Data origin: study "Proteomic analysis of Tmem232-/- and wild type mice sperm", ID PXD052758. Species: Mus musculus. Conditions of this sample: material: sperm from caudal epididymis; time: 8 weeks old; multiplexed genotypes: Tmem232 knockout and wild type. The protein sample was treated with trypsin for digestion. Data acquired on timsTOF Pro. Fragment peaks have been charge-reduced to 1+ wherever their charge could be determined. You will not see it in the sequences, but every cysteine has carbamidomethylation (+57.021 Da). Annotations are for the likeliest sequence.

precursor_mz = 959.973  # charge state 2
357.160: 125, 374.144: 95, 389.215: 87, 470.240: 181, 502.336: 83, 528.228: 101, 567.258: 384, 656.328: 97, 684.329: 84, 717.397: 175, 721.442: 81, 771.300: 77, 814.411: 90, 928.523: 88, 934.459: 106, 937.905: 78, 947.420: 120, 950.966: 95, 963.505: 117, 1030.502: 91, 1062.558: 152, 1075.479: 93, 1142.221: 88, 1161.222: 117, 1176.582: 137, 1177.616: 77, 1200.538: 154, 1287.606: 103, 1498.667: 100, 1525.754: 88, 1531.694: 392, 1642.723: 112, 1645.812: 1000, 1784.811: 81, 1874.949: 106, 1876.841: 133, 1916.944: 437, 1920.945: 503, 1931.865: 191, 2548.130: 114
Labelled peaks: 1176.582: y11+; 1645.812: y15+; 470.240: b4+; 814.411: y15-H2O++; 1642.723: b15-NH3+; 950.966: parent-H2O++; 357.160: int. PVC
Assignment: CLPVCIDVGTDNMALLK
Match probability: 0.60
Alternatives: other (0.40)